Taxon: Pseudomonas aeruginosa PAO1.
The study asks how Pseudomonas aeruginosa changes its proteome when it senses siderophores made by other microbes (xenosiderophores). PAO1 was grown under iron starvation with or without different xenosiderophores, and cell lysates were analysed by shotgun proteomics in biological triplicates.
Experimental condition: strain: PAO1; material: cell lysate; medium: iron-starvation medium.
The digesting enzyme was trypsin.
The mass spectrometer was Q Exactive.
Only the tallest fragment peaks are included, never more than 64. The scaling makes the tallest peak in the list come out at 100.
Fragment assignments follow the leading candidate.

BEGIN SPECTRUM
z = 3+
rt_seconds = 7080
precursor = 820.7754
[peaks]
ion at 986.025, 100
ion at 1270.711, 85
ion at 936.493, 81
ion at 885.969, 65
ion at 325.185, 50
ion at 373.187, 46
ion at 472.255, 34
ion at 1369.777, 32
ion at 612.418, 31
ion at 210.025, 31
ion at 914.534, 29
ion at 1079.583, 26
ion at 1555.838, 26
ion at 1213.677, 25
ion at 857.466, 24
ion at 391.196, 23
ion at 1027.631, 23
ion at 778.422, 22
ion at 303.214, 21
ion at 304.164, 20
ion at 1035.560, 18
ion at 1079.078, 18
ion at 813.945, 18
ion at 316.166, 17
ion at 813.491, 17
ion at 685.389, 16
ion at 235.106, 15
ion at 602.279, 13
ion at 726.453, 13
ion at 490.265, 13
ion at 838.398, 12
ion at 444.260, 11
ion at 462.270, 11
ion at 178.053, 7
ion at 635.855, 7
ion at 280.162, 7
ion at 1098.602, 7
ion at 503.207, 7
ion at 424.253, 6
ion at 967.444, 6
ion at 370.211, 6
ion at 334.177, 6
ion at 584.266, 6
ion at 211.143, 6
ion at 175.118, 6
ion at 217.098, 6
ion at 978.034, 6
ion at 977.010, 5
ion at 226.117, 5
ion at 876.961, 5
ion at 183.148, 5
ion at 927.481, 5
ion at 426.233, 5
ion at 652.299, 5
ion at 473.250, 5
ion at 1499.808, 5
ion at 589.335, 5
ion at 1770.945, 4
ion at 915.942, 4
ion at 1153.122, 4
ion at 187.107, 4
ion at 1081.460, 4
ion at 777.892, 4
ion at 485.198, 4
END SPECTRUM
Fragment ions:
303.214  y2 +RK
612.418  y5 +PIV
726.453  y6 +N
813.491  y7 +S
914.534  y8 +T
1027.631  y9 +L
1213.677  y11 +GE
1270.711  y12 +G
635.855  y12 2+
1369.777  y13 +V
685.389  y13 2+
1555.838  y15 +GE
778.422  y15 2+
813.945  y16 2+ +A
857.466  y17 2+ +S
1770.945  y18 +G
885.969  y18 2+
936.493  y19 2+ +T
986.025  y20 2+ +V
1035.560  y21 2+ +V
1079.078  y22 2+ +S
304.164  b3 +GVF
391.196  b4 +S
490.265  b5 +V
589.335  b6 +V
876.961  y18-H2O 2+
927.481  y19-H2O 2+
977.010  y20-H2O 2+
373.187  b4-H2O
472.255  b5-H2O
462.270  a5
183.148  int. PI-CO
187.107  int. SV
211.143  int. PI
217.098  int. FS-H2O
235.106  int. FS
316.166  int. VFS-H2O
325.185  int. NPI
334.177  int. VFS
424.253  int. NPIV
1079.583  y22 2+ isotope
What it could be:
- GVFSVVTGSAGEVGGELTSNPIVRK, very strong
Modifications: none | Mass error: +1.0 ppm | Intensity explained: 85% | Bonds covered: 17 of 24 | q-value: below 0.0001 | From protein: Glutarate-semialdehyde dehydrogenase (davD, Q9I6M5) | Protein positions: 204-228